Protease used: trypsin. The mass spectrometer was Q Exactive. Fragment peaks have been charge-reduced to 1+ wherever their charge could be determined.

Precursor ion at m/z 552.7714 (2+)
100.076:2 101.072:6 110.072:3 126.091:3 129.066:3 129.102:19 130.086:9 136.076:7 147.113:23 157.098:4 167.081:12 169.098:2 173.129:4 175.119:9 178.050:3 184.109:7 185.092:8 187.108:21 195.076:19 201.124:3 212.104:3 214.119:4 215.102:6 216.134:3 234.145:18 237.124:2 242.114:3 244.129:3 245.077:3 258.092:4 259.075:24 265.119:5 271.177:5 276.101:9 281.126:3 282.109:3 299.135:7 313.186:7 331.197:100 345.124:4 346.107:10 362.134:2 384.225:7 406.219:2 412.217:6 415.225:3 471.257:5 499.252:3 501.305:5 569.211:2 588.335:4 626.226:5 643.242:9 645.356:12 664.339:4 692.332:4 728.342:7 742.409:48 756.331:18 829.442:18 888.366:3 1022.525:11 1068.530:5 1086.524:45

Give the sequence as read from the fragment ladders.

The precursor is at m/z 552.7714, its charge is 2+, and its neutral mass is 1103.528 Da.

y series (read from the C-terminus; start 19.018, water plus a proton):
y1 147.113: +128.095 = K
y2 234.145: +87.032 = S
y3 331.197: +97.052 = P
y5 501.305: +170.108 = a gap that fits A + V, or G + L/I (order open)
y6 588.335: +87.030 = S
y7 645.356: +57.021 = G
y8 742.409: +97.053 = P
y9 829.442: +87.033 = S
End of the y ladder to MH+: 275.09 = a gap that fits M(+15.99) + Q (order open)

Sequence with mass gaps: (275.09 Da)SPGS(170.108 Da)PSK.

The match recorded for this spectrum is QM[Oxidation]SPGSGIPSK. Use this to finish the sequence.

QM[Oxidation] weighs 275.094, for the gap of 275.09.
GI weighs 170.106, for the gap of 170.108.
The whole peptide comes to 1103.528 Da, against 1103.528 measured.

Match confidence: 0.99
Explained peaks:
147.113	y1
234.145	y2
331.197	y3
501.305	y5
588.335	y6
645.356	y7
742.409	y8
829.442	y9
415.225	y9^2
276.101	b2
129.102	y1-18
130.086	y1-17
216.134	y2-18
313.186	y3-18
406.219	y9-18^2
212.104	b2-64
258.092	b2-18
259.075	b2-17
299.135	b3-64
345.124	b3-18
346.107	b3-17
756.331	b8-18
101.072	a1
157.098	int(SP-28)
167.081	int(SP-18)
185.092	int(SP)
242.114	int(SPG)
412.217	int(PGSGI)